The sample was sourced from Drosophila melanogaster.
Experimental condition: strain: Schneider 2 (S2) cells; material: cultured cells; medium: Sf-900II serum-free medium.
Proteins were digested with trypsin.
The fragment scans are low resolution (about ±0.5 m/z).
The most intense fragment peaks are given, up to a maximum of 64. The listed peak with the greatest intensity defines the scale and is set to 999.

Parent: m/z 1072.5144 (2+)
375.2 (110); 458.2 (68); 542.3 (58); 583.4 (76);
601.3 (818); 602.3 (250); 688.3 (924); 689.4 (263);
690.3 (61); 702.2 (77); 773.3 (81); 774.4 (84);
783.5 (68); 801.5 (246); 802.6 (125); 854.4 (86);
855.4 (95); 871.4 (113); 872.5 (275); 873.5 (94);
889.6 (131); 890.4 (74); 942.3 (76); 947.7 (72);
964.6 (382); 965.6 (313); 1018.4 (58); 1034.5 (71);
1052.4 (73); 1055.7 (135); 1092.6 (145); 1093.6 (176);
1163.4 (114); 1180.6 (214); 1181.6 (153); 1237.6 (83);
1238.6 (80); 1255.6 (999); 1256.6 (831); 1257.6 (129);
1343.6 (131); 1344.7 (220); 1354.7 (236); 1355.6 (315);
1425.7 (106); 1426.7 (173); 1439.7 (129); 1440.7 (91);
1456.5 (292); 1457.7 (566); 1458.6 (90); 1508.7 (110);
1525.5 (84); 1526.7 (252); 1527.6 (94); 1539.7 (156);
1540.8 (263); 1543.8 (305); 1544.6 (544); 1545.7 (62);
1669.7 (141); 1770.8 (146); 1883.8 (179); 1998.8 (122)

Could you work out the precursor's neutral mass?
(m/z − 1.00728) × 2 = 2143.014 Da.

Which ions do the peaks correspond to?
375.2 [b3 or y3] | 458.2 [b4-H2O] | 583.4 [y5-H2O] | 601.3 [y5] | 602.3 [y5+i] | 688.3 [y6] | 689.4 [y6+i] | 702.2 [b6-NH3] | 773.3 [b7-NH3] | 783.5 [y7-H2O] | 801.5 [y7] | 802.6 [y7+i] | 871.4 [b8-H2O] | 872.5 [b8-NH3] | 873.5 [b8-NH3+i] | 889.6 [b8] | 890.4 [b8+i] | 942.3 [y16^2] | 947.7 [y8-NH3] | 964.6 [y8] | 1034.5 [b9-H2O] | 1052.4 [b9] | 1092.6 [y9] | 1163.4 [b10-NH3] | 1180.6 [b10] | 1181.6 [b10+i] | 1237.6 [y10-H2O] | 1255.6 [y10] | 1256.6 [y10+i] | 1343.6 [b11] | 1354.7 [y11] | 1425.7 [y12] | 1439.7 [b12-NH3] | 1440.7 [b12-NH3+i] | 1526.7 [b13-NH3] | 1527.6 [b13-NH3+i] | 1539.7 [y13] | 1543.8 [b13]

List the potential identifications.
TC[Carbamidomethyl]ITENAVYQYLSPELDK [almost certain]

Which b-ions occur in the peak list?
b8, b9, b10, b11 and b13.

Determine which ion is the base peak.
The signal at m/z 1255.6 corresponds to y10, namely the last 10 residues (YQYLSPELDK), charge 1+.

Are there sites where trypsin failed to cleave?
Zero missed sites.